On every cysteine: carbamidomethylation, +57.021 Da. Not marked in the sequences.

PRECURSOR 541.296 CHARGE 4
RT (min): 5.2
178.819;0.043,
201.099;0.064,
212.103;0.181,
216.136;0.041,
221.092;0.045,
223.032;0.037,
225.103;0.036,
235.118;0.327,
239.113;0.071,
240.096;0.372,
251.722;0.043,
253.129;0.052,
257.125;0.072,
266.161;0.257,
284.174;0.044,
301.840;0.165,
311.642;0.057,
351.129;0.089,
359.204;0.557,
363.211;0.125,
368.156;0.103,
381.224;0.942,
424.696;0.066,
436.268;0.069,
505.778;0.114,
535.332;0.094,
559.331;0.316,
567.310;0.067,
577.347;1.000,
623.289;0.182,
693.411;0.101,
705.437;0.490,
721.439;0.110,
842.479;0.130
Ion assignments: 284.17 y2 +HK, 381.22 y3 +P, 577.35 y5 +PV, 705.44 y6 +K, 257.13 b2 +QQ, 266.16 y2-18, 363.21 y3-18, 239.11 b2-18, 240.10 b2-17, 368.16 b3-17, 623.29 b5-18, 235.12 internal-PH, 436.27 internal-GIHK
Candidates, best first:
* QQQQQHSSVVGIHKPVPHK	very likely, 90%
Formula: C94H152N32O27
Calculated monoisotopic mass: 2161.1505 Da
Intensity explained: 63%
Protein match: Uncharacterized protein (SMACR_06091, A0A8S8ZSS7)
Taxon: Sordaria macrospora
Observed mass: 2161.155 Da

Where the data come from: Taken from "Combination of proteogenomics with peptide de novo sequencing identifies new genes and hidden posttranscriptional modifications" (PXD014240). Sample organism: Sordaria macrospora. Sample conditions: strain: R19027 (wild type); genotype: wild type; genome: PRJNA391581; material: mycelium; time: 7 days; medium: BMM liquid medium; method: trypsin digestion, pH 8. Protein digestion was performed with trypsin.